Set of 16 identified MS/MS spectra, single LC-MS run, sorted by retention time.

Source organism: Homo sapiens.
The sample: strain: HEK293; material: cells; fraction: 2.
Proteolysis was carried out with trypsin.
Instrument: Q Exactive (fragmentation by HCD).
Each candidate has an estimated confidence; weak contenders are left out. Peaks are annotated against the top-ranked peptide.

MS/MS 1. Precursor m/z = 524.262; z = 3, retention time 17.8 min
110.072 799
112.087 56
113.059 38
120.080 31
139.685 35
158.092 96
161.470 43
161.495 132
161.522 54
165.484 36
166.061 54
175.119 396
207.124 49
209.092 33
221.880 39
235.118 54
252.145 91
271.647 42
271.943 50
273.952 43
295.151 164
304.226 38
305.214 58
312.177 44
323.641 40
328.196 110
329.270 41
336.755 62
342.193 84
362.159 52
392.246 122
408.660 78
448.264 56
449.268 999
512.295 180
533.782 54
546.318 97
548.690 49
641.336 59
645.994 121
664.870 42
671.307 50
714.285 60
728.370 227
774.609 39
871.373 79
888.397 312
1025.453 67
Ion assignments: 110.072 = immonium H | 112.087 = immonium R-NH3 | 158.092 = y1-NH3 | 175.119 = y1 | 207.124 = internal PH-CO | 235.118 = internal PH | 295.151 = y2-NH3 | 305.214 = whole tag | 312.177 = y2 | 342.193 = b4^2+ | 392.246 = b1 | 449.268 = b2 | 512.295 = y4 | 546.318 = b3 | 641.336 = y5 | 728.370 = y6 | 871.373 = y7-NH3 | 888.397 = y7 | 1025.453 = y8
Potential peptides:
* [TMTpro]-SGPHC[Carbamidomethyl]SESIHR [99%]

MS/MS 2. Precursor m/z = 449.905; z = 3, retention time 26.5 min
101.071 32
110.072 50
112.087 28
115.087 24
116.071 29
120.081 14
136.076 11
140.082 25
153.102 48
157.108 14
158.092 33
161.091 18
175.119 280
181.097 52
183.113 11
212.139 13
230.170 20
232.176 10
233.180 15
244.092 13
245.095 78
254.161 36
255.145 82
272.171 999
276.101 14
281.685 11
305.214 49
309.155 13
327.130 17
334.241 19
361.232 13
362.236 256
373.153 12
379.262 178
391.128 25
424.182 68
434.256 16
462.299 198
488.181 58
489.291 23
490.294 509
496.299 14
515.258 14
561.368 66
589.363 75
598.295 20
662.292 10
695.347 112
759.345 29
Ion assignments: 101.071 = immonium Q | 112.087 = immonium R-NH3 | 157.108 = y1-H2O | 158.092 = y1-NH3 | 175.119 = y1 | 244.092 = internal QD | 245.095 = internal PM[Oxidation] | 254.161 = y2-H2O | 255.145 = y2-NH3 | 272.171 = y2 | 276.101 = internal M[Oxidation]Q | 305.214 = whole tag | 334.241 = a1 | 362.236 = b1 | 373.153 = internal PM[Oxidation]Q | 391.128 = internal M[Oxidation]QD | 462.299 = a2 | 488.181 = internal PM[Oxidation]QD | 490.294 = b2 | 515.258 = y4 | 561.368 = a3 | 589.363 = b3 | 598.295 = y5-CH4SO | 662.292 = y5 | 695.347 = y6-CH4SO | 759.345 = y6
Potential peptides:
* [TMTpro]-GQVPM[Oxidation]QDPR [99%]

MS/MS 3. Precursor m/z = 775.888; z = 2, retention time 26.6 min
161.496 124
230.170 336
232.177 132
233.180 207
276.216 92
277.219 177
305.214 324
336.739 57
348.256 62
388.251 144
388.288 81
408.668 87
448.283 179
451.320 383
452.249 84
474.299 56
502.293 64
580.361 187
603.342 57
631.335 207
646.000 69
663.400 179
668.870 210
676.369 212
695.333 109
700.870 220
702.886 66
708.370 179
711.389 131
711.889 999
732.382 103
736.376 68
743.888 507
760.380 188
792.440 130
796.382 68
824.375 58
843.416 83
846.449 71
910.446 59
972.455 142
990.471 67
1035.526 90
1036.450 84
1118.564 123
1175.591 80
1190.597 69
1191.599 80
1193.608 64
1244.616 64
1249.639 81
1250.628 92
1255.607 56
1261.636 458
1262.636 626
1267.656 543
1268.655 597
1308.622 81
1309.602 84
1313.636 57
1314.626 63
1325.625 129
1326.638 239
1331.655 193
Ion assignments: 305.214 = whole tag | 451.320 = y1 | 452.249 = b1 | 502.293 = b2-CH4SO | 580.361 = y2 | 631.335 = b3-CH4SO | 663.400 = y3-CH4SO | 695.333 = b3 | 743.888 = p-CH4SO^2+ | 760.380 = b4-CH4SO | 792.440 = y4-CH4SO | 796.382 = a4 | 824.375 = b4 | 1035.526 = y6-CH4SO | 1036.450 = b6-CH4SO
Potential peptides:
* [TMTpro]-M[Oxidation]NEEM[Oxidation]EK[TMTpro] [90%]

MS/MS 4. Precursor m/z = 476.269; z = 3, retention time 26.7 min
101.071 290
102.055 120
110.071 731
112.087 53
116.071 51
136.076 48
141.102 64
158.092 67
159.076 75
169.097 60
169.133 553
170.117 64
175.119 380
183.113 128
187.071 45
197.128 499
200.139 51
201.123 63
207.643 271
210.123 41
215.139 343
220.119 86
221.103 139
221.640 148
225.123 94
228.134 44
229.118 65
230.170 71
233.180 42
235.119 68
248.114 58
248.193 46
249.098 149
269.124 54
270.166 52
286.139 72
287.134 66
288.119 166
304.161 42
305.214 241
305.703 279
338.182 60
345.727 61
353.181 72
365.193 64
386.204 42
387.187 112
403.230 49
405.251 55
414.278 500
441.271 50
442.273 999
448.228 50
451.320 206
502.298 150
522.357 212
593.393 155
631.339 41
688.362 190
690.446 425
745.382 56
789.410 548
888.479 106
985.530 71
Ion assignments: 102.055 = immonium E | 110.071 = immonium H | 112.087 = immonium R-NH3 | 158.092 = y1-NH3 | 159.076 = internal TG | 169.133 = internal PV-CO | 175.119 = y1 | 183.113 = internal VT-H2O | 187.071 = internal GE | 197.128 = internal PV | 201.123 = internal VT | 221.640 = b1^2+ | 229.118 = internal EV | 270.166 = b2^2+ | 286.139 = internal GEV | 287.134 = y2-NH3 | 288.119 = internal TGE | 304.161 = y2 | 305.214 = whole tag | 386.204 = y3-NH3 | 387.187 = internal VTGE | 403.230 = y3 | 414.278 = a1 | 442.273 = b1 | 502.298 = y4 | 631.339 = y5 | 688.362 = y6 | 789.410 = y7 | 888.479 = y8 | 985.530 = y9
Potential peptides:
* [TMTpro]-HPVTGEVVER [99%]

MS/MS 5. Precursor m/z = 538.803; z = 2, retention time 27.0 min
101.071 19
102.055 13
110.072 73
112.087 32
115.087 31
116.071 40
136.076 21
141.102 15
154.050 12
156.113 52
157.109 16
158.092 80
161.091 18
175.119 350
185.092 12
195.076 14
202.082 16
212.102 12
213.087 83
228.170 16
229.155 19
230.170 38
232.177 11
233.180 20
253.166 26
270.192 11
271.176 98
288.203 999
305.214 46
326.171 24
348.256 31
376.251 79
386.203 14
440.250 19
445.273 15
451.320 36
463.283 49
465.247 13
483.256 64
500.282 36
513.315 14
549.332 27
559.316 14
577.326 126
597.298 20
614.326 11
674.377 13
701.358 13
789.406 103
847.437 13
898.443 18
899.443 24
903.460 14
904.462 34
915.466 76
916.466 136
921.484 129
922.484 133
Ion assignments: 112.087 = immonium R-NH3 | 157.109 = y1-H2O | 158.092 = y1-NH3 | 175.119 = y1 | 185.092 = internal PD-CO | 202.082 = internal SN | 212.102 = internal NP | 213.087 = internal PD | 270.192 = y2-H2O | 271.176 = y2-NH3 | 288.203 = y2 | 305.214 = whole tag | 326.171 = internal PDL | 348.256 = a1 | 376.251 = b1 | 386.203 = y3-NH3 | 445.273 = b2-H2O | 463.283 = b2 | 483.256 = y4-NH3 | 500.282 = y4 | 549.332 = a3 | 559.316 = b3-H2O | 577.326 = b3 | 597.298 = y5-NH3 | 614.326 = y5 | 674.377 = b4 | 701.358 = y6 | 789.406 = b5
Potential peptides:
* [TMTpro]-ASNPDLR [99%]

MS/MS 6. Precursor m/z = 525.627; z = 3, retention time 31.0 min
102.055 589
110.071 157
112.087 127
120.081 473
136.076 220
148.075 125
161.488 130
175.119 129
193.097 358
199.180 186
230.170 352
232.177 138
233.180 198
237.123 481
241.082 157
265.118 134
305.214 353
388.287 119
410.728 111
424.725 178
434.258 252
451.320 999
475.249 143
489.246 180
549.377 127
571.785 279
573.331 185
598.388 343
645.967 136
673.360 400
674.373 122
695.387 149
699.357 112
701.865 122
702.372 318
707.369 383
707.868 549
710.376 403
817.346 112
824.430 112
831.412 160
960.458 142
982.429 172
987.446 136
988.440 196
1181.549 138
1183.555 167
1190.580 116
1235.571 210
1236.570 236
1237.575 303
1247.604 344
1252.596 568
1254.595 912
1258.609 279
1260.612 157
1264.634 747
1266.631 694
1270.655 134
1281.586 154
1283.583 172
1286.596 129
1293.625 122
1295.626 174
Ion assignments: 102.055 = immonium E | 112.087 = immonium R-NH3 | 120.081 = immonium F | 305.214 = whole tag | 424.725 = b4^2+ | 434.258 = b1 | 451.320 = y1 | 489.246 = b5^2+ | 573.331 = b2-NH3 | 598.388 = y2 | 702.372 = b3-NH3 | 831.412 = b4-NH3 | 960.458 = b5-NH3
Potential peptides:
* [TMTpro]-EREEEFK[TMTpro] [95%]

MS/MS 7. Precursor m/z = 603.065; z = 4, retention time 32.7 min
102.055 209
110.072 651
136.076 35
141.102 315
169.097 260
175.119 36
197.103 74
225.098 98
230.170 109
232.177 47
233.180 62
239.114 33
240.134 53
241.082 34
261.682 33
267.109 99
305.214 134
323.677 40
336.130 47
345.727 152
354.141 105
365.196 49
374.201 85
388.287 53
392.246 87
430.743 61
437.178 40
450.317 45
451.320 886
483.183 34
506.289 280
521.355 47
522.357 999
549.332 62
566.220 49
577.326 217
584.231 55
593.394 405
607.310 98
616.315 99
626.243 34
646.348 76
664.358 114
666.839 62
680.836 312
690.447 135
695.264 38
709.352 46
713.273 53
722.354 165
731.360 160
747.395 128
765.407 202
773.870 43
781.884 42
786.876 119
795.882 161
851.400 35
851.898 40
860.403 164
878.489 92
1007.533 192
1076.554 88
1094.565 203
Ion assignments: 102.055 = immonium E | 110.072 = immonium H | 141.102 = internal PA-CO | 169.097 = internal PA | 197.103 = internal SH-CO | 225.098 = internal SH | 239.114 = internal HE-CO | 240.134 = internal PAA | 261.682 = y2^2+ | 267.109 = internal HE | 305.214 = whole tag | 336.130 = internal ESH-H2O | 345.727 = y4^2+ | 354.141 = internal ESH | 392.246 = b1 | 451.320 = y1 | 483.183 = internal ESHE | 506.289 = b2 | 522.357 = y2 | 549.332 = a3 | 577.326 = b3 | 593.394 = y3 | 607.310 = b9-H2O^2+ | 616.315 = b9^2+ | 646.348 = b4-H2O | 664.358 = b4 | 680.836 = b10^2+ | 690.447 = y4 | 722.354 = b11-H2O^2+ | 731.360 = b11^2+ | 747.395 = b5-H2O | 765.407 = b5 | 786.876 = b12-H2O^2+ | 795.882 = b12^2+ | 851.400 = b13-H2O^2+ | 851.898 = b13-NH3^2+ | 860.403 = b13^2+ | 878.489 = b6 | 1007.533 = b7 | 1076.554 = b8-H2O | 1094.565 = b8
Potential peptides:
* [TMTpro]-SNASTLESHETEEPAAK[TMTpro] [99%]

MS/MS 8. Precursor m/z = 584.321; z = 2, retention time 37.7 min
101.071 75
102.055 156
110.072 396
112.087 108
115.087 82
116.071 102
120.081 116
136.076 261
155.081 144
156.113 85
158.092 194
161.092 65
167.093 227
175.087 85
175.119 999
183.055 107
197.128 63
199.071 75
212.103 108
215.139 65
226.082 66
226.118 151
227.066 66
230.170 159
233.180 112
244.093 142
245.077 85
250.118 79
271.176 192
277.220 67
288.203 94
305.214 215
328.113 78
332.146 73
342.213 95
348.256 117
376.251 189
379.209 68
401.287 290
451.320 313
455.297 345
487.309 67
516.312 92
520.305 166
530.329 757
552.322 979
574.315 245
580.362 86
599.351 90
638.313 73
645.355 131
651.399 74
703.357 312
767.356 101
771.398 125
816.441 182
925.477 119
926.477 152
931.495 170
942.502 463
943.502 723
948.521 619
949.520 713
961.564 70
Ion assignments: 102.055 = immonium E | 112.087 = immonium R-NH3 | 158.092 = y1-NH3 | 175.119 = y1 | 271.176 = y2-NH3 | 288.203 = y2 | 305.214 = whole tag | 348.256 = a1 | 376.251 = b1 | 401.287 = y3 | 530.329 = y4 | 552.322 = p-CH4SO^2+ | 574.315 = b3-CH4SO | 638.313 = b3 | 645.355 = y5 | 703.357 = b4-CH4SO | 767.356 = b4 | 816.441 = b5-CH4SO
Potential peptides:
* [TMTpro]-AM[Oxidation]DELLR [99%]

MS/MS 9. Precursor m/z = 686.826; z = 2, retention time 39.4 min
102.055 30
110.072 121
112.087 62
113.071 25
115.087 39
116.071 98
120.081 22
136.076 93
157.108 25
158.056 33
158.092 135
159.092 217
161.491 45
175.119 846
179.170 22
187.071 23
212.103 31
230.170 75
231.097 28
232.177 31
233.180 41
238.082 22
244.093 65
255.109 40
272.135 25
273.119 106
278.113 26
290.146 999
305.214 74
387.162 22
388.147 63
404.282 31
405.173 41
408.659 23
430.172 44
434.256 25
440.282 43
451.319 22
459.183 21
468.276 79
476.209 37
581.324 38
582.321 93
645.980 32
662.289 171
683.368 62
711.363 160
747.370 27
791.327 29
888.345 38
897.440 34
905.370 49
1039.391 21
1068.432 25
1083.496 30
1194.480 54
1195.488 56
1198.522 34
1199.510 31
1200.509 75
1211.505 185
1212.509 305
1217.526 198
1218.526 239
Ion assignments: 102.055 = immonium E | 112.087 = immonium R-NH3 | 136.076 = immonium Y | 157.108 = y1-H2O | 158.092 = y1-NH3 | 159.092 = immonium W | 175.119 = y1 | 187.071 = internal AD | 244.093 = internal NE | 272.135 = y2-H2O | 273.119 = y2-NH3 | 290.146 = y2 | 305.214 = whole tag | 387.162 = y3-H2O | 388.147 = y3-NH3 | 405.173 = y3 | 430.172 = internal NEW | 440.282 = a1 | 459.183 = y4-NH3 | 468.276 = b1 | 476.209 = y4 | 582.321 = b2 | 662.289 = y5 | 683.368 = a3 | 711.363 = b3 | 791.327 = y6 | 888.345 = y7-NH3 | 897.440 = b4 | 905.370 = y7 | 1083.496 = b6 | 1198.522 = b7
Potential peptides:
* [TMTpro]-YNEWADDR [99%]

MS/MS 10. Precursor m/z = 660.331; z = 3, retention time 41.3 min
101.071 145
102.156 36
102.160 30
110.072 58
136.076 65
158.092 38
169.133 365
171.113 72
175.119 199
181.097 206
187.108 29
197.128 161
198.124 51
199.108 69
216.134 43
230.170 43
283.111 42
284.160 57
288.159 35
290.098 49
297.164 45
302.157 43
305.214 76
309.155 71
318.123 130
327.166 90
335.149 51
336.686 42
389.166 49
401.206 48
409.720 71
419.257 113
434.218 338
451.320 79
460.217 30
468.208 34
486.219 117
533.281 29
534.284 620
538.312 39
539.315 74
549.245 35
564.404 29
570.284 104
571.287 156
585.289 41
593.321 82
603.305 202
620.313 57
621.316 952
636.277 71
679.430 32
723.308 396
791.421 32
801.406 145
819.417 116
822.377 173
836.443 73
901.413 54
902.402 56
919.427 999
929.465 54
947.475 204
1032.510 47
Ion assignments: 101.071 = immonium Q | 158.092 = y1-NH3 | 169.133 = internal PV-CO | 171.113 = internal PT-CO | 175.119 = y1 | 181.097 = internal PT-H2O | 187.108 = internal VS | 197.128 = internal PV | 199.108 = internal PT | 284.160 = internal PVS | 290.098 = internal SSD | 305.214 = whole tag | 309.155 = internal PTQ-H2O | 318.123 = y2-NH3 | 327.166 = internal PTQ | 335.149 = y2 | 389.166 = internal VSSD | 419.257 = b1 | 434.218 = y3 | 460.217 = y8^2+ | 486.219 = internal PVSSD | 534.284 = b2 | 549.245 = y4 | 585.289 = internal PVSSDV | 593.321 = a3 | 603.305 = b3-H2O | 621.316 = b3 | 636.277 = y5 | 723.308 = y6 | 791.421 = a5 | 801.406 = b5-H2O | 819.417 = b5 | 822.377 = y7 | 901.413 = y8-H2O | 902.402 = y8-NH3 | 919.427 = y8 | 929.465 = b6-H2O | 947.475 = b6 | 1032.510 = y9
Potential peptides:
* [TMTpro]-NDSPTQIPVSSDVC[Carbamidomethyl]R [99%]

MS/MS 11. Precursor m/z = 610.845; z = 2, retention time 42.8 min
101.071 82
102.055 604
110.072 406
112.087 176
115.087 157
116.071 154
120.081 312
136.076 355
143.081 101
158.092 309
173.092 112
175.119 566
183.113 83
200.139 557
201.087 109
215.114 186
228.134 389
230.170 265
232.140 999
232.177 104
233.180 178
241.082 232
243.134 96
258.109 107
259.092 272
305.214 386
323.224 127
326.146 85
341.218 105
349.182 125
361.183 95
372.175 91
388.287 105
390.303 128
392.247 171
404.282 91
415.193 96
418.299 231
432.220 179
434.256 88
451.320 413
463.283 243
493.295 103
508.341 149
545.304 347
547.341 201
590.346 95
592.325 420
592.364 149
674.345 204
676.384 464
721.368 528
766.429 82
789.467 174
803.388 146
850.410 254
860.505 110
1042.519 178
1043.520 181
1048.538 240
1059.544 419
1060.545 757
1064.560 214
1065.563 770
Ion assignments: 102.055 = immonium E | 112.087 = immonium R-NH3 | 158.092 = y1-NH3 | 175.119 = y1 | 215.114 = y2-NH3 | 232.140 = y2 | 258.109 = internal AEG | 305.214 = whole tag | 361.183 = y3 | 372.175 = internal EEI | 390.303 = a1 | 415.193 = y4-NH3 | 418.299 = b1 | 432.220 = y4 | 545.304 = y5 | 547.341 = b2 | 674.345 = y6 | 676.384 = b3 | 789.467 = b4 | 803.388 = y7 | 860.505 = b5
Potential peptides:
* [TMTpro]-IEEIAEGR [99%]

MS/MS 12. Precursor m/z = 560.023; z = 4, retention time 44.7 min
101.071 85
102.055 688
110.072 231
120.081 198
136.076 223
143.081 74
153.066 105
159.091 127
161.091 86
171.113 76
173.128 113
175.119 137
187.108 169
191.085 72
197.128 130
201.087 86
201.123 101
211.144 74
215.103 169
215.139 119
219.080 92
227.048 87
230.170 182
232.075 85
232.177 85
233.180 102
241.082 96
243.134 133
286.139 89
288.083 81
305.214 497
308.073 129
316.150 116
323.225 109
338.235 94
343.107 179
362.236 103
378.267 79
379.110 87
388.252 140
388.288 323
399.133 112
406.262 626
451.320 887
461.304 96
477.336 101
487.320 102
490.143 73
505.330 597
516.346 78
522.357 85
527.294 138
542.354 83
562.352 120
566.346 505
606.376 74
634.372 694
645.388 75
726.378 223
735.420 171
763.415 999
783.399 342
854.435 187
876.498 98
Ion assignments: 102.055 = immonium E | 191.085 = internal M[Oxidation]A-CO | 201.087 = internal EA | 215.139 = internal EI-CO | 219.080 = internal M[Oxidation]A | 232.075 = internal AC[Carbamidomethyl] | 243.134 = internal EI | 305.214 = whole tag | 308.073 = internal C[Carbamidomethyl]M[Oxidation] | 378.267 = a1 | 379.110 = internal AC[Carbamidomethyl]M[Oxidation] | 406.262 = b1 | 451.320 = y1 | 477.336 = a2 | 487.320 = b2-H2O | 505.330 = b2 | 566.346 = y2 | 606.376 = a3 | 634.372 = b3 | 726.378 = y3 | 735.420 = a4 | 763.415 = b4 | 783.399 = y4 | 854.435 = y5 | 876.498 = b5
Potential peptides:
* [TMTpro]-TVEEIEAC[Carbamidomethyl]M[Oxidation]AGC[Carbamidomethyl]DK[TMTpro] [99%]

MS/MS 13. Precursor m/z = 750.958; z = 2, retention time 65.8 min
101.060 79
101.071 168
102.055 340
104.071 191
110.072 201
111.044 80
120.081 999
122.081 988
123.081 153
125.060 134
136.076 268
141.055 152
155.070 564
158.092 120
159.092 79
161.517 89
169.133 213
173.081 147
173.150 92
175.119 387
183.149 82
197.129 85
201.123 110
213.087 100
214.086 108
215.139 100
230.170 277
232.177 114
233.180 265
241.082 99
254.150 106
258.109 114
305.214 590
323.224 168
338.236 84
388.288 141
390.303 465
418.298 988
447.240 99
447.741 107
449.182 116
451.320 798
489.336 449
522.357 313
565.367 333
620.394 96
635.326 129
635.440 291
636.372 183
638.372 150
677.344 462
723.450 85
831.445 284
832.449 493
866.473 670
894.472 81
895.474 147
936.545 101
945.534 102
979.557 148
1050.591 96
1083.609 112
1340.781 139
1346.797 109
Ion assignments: 120.081 = immonium F | 159.092 = immonium W | 305.214 = whole tag | 390.303 = a1 | 418.298 = b1 | 449.182 = internal FWD | 451.320 = y1 | 522.357 = y2 | 565.367 = b2 | 635.440 = y3 | 723.450 = a3 | 866.473 = b4 | 936.545 = y5 | 979.557 = b5 | 1050.591 = b6 | 1083.609 = y6
Potential peptides:
* [TMTpro]-LFWDIAK[TMTpro] [90%]

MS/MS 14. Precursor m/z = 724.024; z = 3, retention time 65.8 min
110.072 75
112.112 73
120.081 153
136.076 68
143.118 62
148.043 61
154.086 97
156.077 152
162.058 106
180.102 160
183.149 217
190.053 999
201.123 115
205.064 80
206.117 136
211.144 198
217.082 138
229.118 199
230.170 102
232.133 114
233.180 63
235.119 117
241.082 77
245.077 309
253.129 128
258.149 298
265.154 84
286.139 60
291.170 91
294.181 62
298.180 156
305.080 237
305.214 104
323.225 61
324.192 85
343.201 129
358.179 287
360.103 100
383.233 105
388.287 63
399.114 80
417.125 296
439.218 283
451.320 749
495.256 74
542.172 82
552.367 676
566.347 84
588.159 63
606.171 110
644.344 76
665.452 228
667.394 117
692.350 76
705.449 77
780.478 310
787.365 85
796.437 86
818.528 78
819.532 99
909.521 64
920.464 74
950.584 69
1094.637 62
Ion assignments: 162.058 = a1 | 190.053 = b1 | 241.082 = b2-CH4SO | 286.139 = internal DGL | 305.080 = b2 | 305.214 = whole tag | 358.179 = internal PLM[Oxidation] | 360.103 = internal DED | 417.125 = internal DEDG | 451.320 = y1 | 542.172 = b5-CH4SO | 552.367 = y2 | 588.159 = b5-H2O | 606.171 = b5 | 665.452 = y3 | 780.478 = y4 | 950.584 = y6 | 1094.637 = y8
Potential peptides:
* [Acetyl]-M[Oxidation]DEDGLPLM[Oxidation]GSGIDLTK[TMTpro] [99%]

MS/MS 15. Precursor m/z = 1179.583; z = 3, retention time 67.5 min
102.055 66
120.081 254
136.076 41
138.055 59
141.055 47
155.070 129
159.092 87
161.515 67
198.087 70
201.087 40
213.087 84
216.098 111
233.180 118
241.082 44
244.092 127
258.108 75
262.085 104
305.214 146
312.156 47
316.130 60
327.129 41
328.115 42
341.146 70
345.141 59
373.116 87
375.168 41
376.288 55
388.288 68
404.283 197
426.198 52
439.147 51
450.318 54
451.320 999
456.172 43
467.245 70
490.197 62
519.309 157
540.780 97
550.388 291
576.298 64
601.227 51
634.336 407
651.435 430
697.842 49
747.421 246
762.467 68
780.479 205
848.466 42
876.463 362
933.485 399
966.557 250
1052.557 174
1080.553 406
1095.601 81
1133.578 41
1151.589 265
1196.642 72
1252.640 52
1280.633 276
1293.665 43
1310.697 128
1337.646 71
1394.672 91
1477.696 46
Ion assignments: 102.055 = immonium E | 120.081 = immonium F | 159.092 = immonium W | 198.087 = internal NT-H2O | 201.087 = internal AE | 216.098 = internal NT | 244.092 = internal DQ | 258.108 = internal QE | 262.085 = internal GGM[Oxidation] | 305.214 = whole tag | 316.130 = internal EW | 327.129 = internal NTE-H2O | 345.141 = internal NTE | 375.168 = internal GGM[Oxidation]I | 376.288 = a1 | 404.283 = b1 | 451.320 = y1 | 519.309 = b2 | 550.388 = y2 | 634.336 = b3 | 651.435 = y3 | 747.421 = b4 | 762.467 = y4-H2O | 780.479 = y4 | 848.466 = a5 | 876.463 = b5 | 933.485 = b6 | 966.557 = y5 | 1052.557 = a7 | 1080.553 = b7 | 1095.601 = y6 | 1133.578 = b8-H2O | 1151.589 = b8 | 1196.642 = y7 | 1252.640 = a9 | 1280.633 = b9 | 1293.665 = y8-NH3 | 1310.697 = y8 | 1337.646 = b10 | 1394.672 = b11
Potential peptides:
* [TMTpro]-VDDLEGFAEGGM[Oxidation]IDQETVNTEWETVK[TMTpro] [99%]

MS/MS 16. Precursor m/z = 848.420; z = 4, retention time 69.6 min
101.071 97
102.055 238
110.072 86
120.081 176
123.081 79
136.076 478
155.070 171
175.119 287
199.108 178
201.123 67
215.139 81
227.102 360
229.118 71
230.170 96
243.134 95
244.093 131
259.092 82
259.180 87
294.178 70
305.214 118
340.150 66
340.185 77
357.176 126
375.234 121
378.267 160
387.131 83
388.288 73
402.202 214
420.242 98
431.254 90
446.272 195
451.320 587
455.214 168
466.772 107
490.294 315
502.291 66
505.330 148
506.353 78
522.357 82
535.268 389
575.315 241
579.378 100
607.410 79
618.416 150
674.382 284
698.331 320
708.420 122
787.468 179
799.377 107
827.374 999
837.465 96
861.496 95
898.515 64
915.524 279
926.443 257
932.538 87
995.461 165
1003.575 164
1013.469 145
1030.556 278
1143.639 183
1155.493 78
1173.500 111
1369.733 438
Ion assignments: 101.071 = immonium Q | 102.055 = immonium E | 120.081 = immonium F | 305.214 = whole tag | 451.320 = y1 | 466.772 = y5-H2O^2+ | 505.330 = b2 | 579.378 = y2 | 618.416 = b3 | 708.420 = y3 | 837.465 = y4 | 861.496 = b5 | 932.538 = b6 | 1003.575 = b7
Potential peptides:
* [TMTpro]-SLLQDAAIEEVEM[Oxidation]EDFDANIEEQK[TMTpro] [90%]